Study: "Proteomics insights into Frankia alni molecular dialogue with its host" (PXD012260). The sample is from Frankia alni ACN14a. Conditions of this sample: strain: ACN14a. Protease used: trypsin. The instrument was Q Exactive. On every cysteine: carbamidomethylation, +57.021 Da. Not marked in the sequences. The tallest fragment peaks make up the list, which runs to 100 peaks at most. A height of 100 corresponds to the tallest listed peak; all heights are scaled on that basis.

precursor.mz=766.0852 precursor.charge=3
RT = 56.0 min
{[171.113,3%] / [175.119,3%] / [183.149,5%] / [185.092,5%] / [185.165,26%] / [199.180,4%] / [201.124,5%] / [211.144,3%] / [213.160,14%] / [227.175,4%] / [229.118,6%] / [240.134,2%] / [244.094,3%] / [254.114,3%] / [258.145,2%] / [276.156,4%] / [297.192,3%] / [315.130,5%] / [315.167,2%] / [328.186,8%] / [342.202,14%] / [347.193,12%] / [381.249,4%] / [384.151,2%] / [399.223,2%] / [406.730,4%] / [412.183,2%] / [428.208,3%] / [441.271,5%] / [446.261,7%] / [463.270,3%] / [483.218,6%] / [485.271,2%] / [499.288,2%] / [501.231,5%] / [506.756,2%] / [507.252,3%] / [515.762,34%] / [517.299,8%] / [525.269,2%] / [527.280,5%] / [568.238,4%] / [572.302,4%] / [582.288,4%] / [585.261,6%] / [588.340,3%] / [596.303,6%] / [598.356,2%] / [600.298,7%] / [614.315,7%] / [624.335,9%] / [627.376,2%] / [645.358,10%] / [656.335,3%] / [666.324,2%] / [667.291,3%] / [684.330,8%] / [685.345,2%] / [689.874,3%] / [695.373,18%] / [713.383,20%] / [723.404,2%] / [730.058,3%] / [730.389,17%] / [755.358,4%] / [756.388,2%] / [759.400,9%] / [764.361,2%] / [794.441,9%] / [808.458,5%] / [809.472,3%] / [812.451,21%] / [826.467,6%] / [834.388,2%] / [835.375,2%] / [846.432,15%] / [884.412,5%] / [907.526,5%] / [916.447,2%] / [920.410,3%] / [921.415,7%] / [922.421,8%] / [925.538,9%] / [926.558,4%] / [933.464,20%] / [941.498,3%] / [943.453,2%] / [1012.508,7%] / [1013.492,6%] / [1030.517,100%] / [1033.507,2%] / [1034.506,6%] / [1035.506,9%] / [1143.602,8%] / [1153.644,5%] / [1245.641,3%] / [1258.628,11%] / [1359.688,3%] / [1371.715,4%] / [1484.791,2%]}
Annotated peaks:
276.16 y2 +EK
347.19 y3 +A
446.26 y4 +V
517.30 y5 +A
588.34 y6 +A
645.36 y7 +G
759.40 y8 +N
846.43 y9 +S
933.46 y10 +S
1030.52 y11 +P
515.76 y11++
1143.60 y12 +L
572.30 y12++
1258.63 y13 +D
1371.72 y14 +L
1484.79 y15 +L
213.16 b2 +LV
328.19 b3 +D
399.22 b4 +A
527.28 b6 +GA
614.32 b7 +S
713.38 b8 +V
812.45 b9 +V
925.54 b10 +L
1153.64 b12 +LD
258.15 y2-H2O
499.29 y5-H2O
1012.51 y11-H2O
1013.49 y11-NH3
506.76 y11-H2O++
507.25 y11-NH3++
596.30 b7-H2O
695.37 b8-H2O
794.44 b9-H2O
907.53 b10-H2O
185.17 a2
171.11 internal AV
183.15 internal LP-CO
185.09 internal PS
199.18 internal LL-CO
201.12 internal LD-CO
211.14 internal LP
227.18 internal LL
229.12 internal LD
244.09 internal DAG
315.13 internal DAGA
315.17 internal GASV
342.20 internal LLD
441.27 internal VLLD
Assignment: LVDAGASVVLLDLPSSNGAAVAEK, 99%
Mods: none
Elemental formula: C100H170N26O35
Theoretical neutral mass: 2295.2322 Da
Mass error: +0.7 ppm
Explained intensity: 70%
Backbone bonds with an ion: 20 of 23
Protein: Oxidoreductase (FRAAL4779, Q0RGG7)
Position in protein: 25-48
Species: Frankia alni